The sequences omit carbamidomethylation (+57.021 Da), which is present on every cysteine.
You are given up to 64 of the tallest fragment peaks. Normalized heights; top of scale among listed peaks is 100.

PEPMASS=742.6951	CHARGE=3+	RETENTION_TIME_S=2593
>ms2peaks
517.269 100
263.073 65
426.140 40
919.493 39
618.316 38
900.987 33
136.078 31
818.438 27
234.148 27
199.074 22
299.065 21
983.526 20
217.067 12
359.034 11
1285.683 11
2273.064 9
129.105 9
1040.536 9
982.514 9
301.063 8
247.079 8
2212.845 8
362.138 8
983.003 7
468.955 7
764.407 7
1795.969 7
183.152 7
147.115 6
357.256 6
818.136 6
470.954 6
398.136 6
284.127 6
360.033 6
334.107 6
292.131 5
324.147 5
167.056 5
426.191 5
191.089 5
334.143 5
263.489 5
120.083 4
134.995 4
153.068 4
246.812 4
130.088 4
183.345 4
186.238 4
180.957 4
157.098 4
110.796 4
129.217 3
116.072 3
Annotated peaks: y1 +K (147.115) | y2 +S (234.148) | y5 +PGE (517.269) | y6 +T (618.316) | y8 +SL (818.438) | y9 +T (919.493) | y17^2 (900.987) | y18^2 +Y (982.514) | b2 +M(ox)D (263.073) | b3 +Y (426.140) | y1-H2O (129.105) | y1-NH3 (130.088) | b2-CH4SO (199.074) | b3-CH4SO (362.138) | internal PGE (284.127) | immonium Y (136.078)
Ranked matches:
1) M(ox)DYGEELRSPITSLTPGESK - 90%
Modified residues: oxidation on M1 | Monoisotopic mass: 2225.0522 Da | Precursor error: +5.1 ppm | Explained intensity: 63% | Backbone bonds with an ion: 8 of 19 | Protein match: Synaptotagmin-11 (SYT11, Q9BT88) | Location: 126-145 | Organism: Homo sapiens | Observed mass: 2225.063 Da | Order taken from the database: M1-D2, G4-I11, S13-L14, P16-E18

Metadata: Sampled organism(s): Homo sapiens. Protein digestion was performed with trypsin. Fragmentation | HCD.